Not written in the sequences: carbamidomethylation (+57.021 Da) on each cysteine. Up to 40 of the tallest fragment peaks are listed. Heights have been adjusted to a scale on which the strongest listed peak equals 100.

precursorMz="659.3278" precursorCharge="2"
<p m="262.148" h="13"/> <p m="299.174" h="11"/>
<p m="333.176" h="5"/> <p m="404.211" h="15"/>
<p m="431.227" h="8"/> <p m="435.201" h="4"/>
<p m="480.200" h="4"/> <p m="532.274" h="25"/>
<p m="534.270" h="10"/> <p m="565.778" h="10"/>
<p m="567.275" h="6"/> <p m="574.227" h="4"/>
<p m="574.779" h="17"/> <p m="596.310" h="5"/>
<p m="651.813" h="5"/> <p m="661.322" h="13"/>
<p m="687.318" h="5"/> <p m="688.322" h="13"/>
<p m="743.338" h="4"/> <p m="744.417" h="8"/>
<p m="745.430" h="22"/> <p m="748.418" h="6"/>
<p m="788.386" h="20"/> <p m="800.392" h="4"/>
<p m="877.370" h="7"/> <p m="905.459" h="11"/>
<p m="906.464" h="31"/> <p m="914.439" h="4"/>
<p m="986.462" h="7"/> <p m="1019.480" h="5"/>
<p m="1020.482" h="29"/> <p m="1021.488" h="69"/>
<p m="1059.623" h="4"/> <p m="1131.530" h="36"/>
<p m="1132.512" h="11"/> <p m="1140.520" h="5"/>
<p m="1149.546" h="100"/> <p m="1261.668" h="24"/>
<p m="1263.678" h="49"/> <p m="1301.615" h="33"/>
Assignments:
* 333.176 = y3 +AN(deam)K
* 404.211 = y4 +A
* 532.274 = y5 +Q
* 744.417 = y7 +IV
* 1019.480 = y9 +DC
* 299.174 = b3 +GLQ
* 574.227 = b5 +DC
* 687.318 = b6 +I
* 914.439 = b8 +VQ
Best hit: GLQDCIVQAAN(deam)K
P(correct): 0.80
Measured neutral mass: 1316.641 Da

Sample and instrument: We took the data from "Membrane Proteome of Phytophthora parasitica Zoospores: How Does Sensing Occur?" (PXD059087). The sample derives from Phytophthora nicotianae. Sample conditions: material: zoospore cell body membrane fraction; time: zoospore stage; medium: V8 liquid medium, then 2% water agar for 7 days, zoospores released in water; extract: membrane-enriched (Mem-PER), SDS-PAGE gel band in-gel tryptic digest. Proteins were cut into peptides with trypsin. Acquired on timsTOF Pro.